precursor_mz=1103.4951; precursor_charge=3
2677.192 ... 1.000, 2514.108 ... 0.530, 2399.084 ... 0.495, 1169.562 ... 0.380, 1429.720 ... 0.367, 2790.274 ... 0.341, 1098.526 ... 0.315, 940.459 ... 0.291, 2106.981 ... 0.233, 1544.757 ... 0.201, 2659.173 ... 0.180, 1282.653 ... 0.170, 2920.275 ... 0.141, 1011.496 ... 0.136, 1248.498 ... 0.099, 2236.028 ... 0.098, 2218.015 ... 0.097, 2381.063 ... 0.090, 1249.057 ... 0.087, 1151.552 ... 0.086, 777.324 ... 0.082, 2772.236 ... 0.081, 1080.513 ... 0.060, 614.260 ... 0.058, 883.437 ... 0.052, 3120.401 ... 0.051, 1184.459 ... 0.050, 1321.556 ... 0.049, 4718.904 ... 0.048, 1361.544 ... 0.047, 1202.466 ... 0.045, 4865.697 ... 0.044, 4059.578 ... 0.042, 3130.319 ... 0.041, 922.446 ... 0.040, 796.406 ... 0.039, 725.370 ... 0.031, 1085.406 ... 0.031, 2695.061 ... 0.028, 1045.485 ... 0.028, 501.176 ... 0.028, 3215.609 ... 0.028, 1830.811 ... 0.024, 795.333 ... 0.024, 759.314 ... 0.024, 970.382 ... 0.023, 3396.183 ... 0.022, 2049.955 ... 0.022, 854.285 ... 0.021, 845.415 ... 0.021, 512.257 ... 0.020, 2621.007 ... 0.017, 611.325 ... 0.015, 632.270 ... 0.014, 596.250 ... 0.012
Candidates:
1) SGDGAMLYDYEGNEYVDFLASAGSANVGHGNK, 99%
Mods: none; Calculated monoisotopic mass: 3307.4364 Da; Intensity explained: 88%; Backbone bonds with an ion: 19 of 31; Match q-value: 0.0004; Neutral mass: 3307.463 Da
Ion assignments:
mz,ion
501.176,b6-H2O
512.257,y5
611.325,y6
614.260,b7-H2O
632.270,b7
725.370,y7
777.324,b8-H2O
795.333,b8
796.406,y8
883.437,y9
922.446,y10-H2O
940.459,y10
1011.496,y11
1045.485,y21-NH3++
1080.513,y12-H2O
1098.526,y12
1151.552,y13-H2O
1169.562,y13
1184.459,b11-H2O
1202.466,b11
1249.057,y24-NH3++
1282.653,y14
1429.720,y15
1544.757,y16
2049.955,y20
2106.981,y21
2218.015,y22-H2O
2236.028,y22
2381.063,y23-H2O
2399.084,y23
2514.108,y24
2659.173,y25-H2O
2677.192,y25
2772.236,y26-H2O
2790.274,y26

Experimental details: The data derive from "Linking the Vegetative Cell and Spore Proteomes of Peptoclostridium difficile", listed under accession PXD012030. Source organism: Clostridioides difficile 630. Recorded for this sample: strain: 630; method: 15N metabolic labelling; ZIC-HILIC fractionation; nanoLC FT-ICR MS/MS. Enzyme used for proteolysis: trypsin.